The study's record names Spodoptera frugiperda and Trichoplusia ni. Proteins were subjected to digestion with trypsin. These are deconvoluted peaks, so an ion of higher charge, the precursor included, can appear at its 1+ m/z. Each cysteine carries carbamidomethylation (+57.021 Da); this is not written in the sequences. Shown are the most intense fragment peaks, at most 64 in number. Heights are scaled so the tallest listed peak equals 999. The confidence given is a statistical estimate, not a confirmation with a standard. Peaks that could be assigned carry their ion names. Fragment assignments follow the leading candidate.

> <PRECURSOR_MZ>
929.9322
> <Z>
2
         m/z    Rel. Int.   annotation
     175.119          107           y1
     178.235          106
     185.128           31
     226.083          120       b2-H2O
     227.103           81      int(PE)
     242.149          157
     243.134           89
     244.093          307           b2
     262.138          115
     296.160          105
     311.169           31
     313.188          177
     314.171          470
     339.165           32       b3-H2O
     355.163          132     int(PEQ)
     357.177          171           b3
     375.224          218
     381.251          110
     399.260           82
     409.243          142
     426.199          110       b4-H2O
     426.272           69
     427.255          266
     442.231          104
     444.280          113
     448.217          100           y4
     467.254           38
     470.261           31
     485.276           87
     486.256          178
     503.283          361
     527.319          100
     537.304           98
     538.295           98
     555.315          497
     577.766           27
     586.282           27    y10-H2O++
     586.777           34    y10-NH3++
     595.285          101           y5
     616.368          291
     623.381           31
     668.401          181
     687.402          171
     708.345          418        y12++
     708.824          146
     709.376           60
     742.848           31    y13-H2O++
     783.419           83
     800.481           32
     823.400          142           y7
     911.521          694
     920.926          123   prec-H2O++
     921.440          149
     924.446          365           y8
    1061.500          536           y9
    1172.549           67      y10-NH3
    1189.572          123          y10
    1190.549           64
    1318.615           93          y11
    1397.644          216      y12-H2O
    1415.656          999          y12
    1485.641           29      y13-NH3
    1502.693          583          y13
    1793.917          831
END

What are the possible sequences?
#1 ENISPEQHTDLFGSER	0.99